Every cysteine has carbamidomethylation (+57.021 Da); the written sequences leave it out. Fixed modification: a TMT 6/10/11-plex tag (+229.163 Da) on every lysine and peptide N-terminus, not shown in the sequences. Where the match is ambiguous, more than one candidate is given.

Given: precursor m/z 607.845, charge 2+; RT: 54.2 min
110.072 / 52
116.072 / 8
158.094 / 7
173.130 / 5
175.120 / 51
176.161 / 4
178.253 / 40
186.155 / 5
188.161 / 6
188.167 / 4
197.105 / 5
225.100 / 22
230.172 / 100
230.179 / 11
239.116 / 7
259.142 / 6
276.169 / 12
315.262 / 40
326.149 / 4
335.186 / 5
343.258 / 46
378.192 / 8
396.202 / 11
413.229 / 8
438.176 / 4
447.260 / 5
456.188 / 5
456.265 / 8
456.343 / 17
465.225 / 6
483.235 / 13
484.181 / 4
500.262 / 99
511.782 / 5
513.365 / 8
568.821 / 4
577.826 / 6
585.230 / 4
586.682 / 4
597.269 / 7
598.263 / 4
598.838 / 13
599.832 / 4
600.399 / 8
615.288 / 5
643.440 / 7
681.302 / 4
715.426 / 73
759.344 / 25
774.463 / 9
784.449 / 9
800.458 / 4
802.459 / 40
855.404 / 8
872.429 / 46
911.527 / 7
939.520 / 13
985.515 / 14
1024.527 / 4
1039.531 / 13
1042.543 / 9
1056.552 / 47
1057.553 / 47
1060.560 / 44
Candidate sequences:
- ILGSDSHTR (confident)
PTMs: only the fixed ones
Molecular formula: C48[13C]4H88N15[15N]O17
Calculated monoisotopic mass: 1213.6618 Da
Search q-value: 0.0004
Protein: Aconitate hydratase domain protein (Dhaf_1133, B8FZW9)
Protein's organism: Desulfitobacterium hafniense
Specificity: one end was not made by the enzyme
Residues whose order the peaks leave open: none
Fragment annotation:
imm(H): 110.07
y1-NH3: 158.09
y1: 175.12
int SH-CO: 197.11
int SH: 225.10
whole tag: 230.17
int HT: 239.12
y2-NH3: 259.14
y2: 276.17
a1: 315.26
int SHT: 326.15
b1: 343.26
y3-NH3: 396.20
y3: 413.23
b2: 456.34
y4-NH3: 483.24
y4: 500.26
b8-H2O^2: 511.78
b3: 513.37
y5-NH3: 598.26
p-H2O^2: 598.84
b4: 600.40
y5: 615.29
b5: 715.43
y7: 759.34
a6: 774.46
b6-H2O: 784.45
b6: 802.46
y8-NH3: 855.40
y8: 872.43
a7: 911.53
b7: 939.52

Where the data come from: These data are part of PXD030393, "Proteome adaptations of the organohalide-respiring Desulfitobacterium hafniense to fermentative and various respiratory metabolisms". Derived from Desulfitobacterium hafniense DCB-2. Sample details: strain: DCB-2; material: cells; extract: OFF-Gel peptide fraction; fraction: 10. Enzyme: trypsin. The instrument in this experiment was Orbitrap Fusion Lumos; ions were fragmented by HCD.